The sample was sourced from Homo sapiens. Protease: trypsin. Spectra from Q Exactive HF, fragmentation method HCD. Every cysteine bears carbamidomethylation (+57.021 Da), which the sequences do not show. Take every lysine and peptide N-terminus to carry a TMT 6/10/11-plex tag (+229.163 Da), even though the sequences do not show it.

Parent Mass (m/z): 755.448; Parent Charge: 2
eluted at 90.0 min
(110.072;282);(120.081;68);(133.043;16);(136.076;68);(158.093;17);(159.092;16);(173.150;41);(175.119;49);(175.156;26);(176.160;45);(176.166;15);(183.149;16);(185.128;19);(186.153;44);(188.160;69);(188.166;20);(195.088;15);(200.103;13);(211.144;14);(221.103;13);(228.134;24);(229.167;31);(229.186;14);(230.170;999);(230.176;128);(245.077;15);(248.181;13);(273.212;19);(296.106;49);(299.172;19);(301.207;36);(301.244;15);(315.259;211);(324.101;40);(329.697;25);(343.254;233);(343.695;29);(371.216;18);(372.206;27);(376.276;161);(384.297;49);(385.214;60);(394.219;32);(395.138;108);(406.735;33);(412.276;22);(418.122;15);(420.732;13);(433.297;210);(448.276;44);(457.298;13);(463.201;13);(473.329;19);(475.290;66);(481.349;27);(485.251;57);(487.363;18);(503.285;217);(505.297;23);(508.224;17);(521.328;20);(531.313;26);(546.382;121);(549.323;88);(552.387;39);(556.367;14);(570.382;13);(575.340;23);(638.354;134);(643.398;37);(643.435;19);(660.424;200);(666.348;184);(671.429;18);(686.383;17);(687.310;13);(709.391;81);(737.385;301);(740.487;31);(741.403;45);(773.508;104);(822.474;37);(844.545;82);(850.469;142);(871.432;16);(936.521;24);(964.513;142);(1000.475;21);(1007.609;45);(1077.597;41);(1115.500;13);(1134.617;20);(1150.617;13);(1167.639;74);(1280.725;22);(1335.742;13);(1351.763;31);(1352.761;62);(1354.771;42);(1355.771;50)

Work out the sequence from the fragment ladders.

The uncharged mass of the precursor at m/z 755.448 (2+) is 1508.881 Da.

y ladder from the C-terminus, baseline water + proton = 19.018:
y1 376.276: +357.258 = K(+229.16)
y2 433.297: +57.021 = G
y3 546.382: +113.085 = L/I
y4 660.424: +114.042 = N
y5 773.508: +113.084 = L/I
y6 844.545: +71.037 = A
y7 1007.609: +163.064 = Y
y8 1167.639: +160.030 = C(+57.02)
The whole peptide (MH+) lies 342.25 above the last y ion, matching L/I with the terminal +229.16

Reading the b ions from the N-terminus, with a proton (1.007) as the start:
b1 343.254: +342.247 = L/I with the terminal +229.16
b2 503.285: +160.031 = C(+57.02)
b3 666.348: +163.063 = Y
b4 737.385: +71.037 = A
b5 850.469: +113.084 = L/I
b6 964.513: +114.044 = N
b7 1077.597: +113.084 = L/I
b8 1134.617: +57.020 = G
From the last b ion to the whole peptide (MH+, less water): 357.26 = K(+229.16)

The peptide ICYAINLGK is the match, with a theoretical mass of 1508.879 Da. The ladders do not distinguish L from I.

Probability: 99%
Peak assignments:
* 133.043 = Imm-C(cam)
* 136.076 = Imm-Y
* 185.128 = int. AI
* 228.134 = int. IN
* 230.170 = tag ion
* 296.106 = int. CY-CO
* 299.172 = int. AIN
* 315.259 = a1
* 324.101 = int. CY
* 343.254 = b1
* 376.276 = y1
* 395.138 = int. CYA
* 433.297 = y2
* 475.290 = a2
* 503.285 = b2
* 508.224 = int. CYAI
* 546.382 = y3
* 638.354 = a3
* 643.398 = y4-NH3
* 660.424 = y4
* 666.348 = b3
* 709.391 = a4
* 737.385 = b4
* 773.508 = y5
* 822.474 = a5
* 844.545 = y6
* 850.469 = b5
* 936.521 = a6
* 964.513 = b6
* 1007.609 = y7
* 1077.597 = b7
* 1134.617 = b8
* 1150.617 = y8-NH3
* 1167.639 = y8